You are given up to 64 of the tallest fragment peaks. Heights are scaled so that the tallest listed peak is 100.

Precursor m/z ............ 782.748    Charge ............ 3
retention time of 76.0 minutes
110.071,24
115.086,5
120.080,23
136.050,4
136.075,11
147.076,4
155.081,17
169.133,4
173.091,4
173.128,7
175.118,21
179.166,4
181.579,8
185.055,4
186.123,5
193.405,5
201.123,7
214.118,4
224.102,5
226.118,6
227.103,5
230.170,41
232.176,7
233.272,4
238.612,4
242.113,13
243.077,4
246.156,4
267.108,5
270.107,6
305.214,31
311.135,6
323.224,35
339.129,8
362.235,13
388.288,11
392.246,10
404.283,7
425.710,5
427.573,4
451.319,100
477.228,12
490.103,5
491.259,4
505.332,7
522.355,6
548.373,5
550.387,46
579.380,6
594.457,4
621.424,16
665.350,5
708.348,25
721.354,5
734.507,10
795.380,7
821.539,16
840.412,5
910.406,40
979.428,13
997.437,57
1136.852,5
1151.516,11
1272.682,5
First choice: (tmtpro)-GSSGDSDSPGSSSLSLAVK(tmtpro) 99%
Modified residues: a TMTpro tag on the N-terminus and a TMTpro tag on K19 | Chemical formula: C85[13C]14H166N22[15N]4O38 | Theoretical neutral mass: 2345.2207 Da | Matched intensity: 53% | Bond coverage: 11 of 18 | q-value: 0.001 | Protein: SH3 and PX domain-containing protein 2A (Sh3pxd2a, O89032) | Residues: 636-654 | Taxon: Mus musculus
Peak identities: 155.081: int. PG, 173.128: int. SL-28, 201.123: int. SL, 224.102: int. SPG-18, 242.113: int. SPG, 305.214: cleaved tag, 362.235: b1, 451.319: y1, 550.387: y2, 621.424: y3, 708.348: b5, 734.507: y4, 795.380: b6, 821.539: y5, 910.406: b7, 979.428: b8-18, 997.437: b8, 1151.516: b10

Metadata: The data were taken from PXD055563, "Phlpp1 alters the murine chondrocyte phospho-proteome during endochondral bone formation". Origin (species): Mus musculus. Conditions of this sample: material: chondrocytes; extract: total protein (unenriched); fraction: 02. Protein digestion was performed with trypsin. Note that the instrument was Orbitrap Fusion Lumos.